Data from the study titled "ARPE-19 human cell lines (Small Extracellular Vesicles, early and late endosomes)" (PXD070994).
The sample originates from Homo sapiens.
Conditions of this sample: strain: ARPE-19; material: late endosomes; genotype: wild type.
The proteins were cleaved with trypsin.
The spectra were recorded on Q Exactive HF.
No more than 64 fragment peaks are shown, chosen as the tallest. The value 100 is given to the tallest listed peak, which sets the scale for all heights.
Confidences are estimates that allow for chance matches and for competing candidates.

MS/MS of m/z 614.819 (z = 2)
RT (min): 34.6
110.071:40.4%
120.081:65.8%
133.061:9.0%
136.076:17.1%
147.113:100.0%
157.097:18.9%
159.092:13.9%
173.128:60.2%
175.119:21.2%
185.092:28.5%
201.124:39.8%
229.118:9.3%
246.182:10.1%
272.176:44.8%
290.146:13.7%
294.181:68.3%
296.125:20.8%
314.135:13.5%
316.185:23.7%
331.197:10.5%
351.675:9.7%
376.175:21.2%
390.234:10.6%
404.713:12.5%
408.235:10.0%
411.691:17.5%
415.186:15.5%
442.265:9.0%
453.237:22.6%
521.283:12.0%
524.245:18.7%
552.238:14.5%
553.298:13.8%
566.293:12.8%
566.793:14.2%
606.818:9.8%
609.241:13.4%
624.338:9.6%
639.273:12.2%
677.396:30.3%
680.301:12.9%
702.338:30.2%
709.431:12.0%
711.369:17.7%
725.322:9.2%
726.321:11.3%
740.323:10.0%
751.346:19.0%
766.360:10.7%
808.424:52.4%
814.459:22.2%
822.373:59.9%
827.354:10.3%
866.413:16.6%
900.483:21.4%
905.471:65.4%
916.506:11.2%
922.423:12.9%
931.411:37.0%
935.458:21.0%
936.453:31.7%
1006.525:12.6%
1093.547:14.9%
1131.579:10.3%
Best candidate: PSETHGAAAIFK
Conf.: very high, 99%
Mods: none
Chemical formula: C55H85N15O17
Theoretical neutral mass: 1227.6248 Da
Intensity explained: 44%
Bond coverage: 10 of 11
Protein match: Myoferlin (MYOF, Q9NZM1)
Protein positions: 1082-1093
Observed mass: 1227.623 Da
Fragment matches: immonium H 110.07; immonium F 120.08; y1 147.11; a2 157.10; b2 185.09; y2 294.18; b3-H2O 296.13; b3 314.14; b8++ 376.18; y3-NH3 390.23; b9++ 411.69; b4 415.19; a5 524.25; b5 552.24; y11++ 566.29; y11++ iso1 566.79; y7 677.40; b7 680.30; y8 814.46; b9 822.37; b10 935.46; y11 1131.58